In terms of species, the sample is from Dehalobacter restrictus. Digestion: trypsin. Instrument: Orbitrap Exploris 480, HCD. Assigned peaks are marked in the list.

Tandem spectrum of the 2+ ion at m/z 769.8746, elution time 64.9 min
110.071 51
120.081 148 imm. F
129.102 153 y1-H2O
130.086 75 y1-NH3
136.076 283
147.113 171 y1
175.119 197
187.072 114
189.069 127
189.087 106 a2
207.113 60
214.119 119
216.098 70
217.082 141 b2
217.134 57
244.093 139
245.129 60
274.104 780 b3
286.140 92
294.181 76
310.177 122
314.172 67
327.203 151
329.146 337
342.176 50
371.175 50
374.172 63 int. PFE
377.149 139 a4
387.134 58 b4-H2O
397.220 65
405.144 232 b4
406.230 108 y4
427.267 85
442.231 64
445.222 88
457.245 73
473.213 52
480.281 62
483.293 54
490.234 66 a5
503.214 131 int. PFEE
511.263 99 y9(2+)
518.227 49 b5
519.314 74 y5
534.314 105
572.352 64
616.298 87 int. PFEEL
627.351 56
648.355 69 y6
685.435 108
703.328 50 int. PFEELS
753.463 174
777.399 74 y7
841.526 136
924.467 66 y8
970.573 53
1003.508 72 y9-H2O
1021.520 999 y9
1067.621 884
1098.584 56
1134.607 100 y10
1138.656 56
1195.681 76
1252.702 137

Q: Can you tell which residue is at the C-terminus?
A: Lysine, i.e. K.

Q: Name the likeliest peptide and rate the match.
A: SEGMIPFEELSATK
Posterior probability: 99%

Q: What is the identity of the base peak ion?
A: At m/z 1021.520 the ion is y9, which denotes the last 9 residues (PFEELSATK), charge 1+.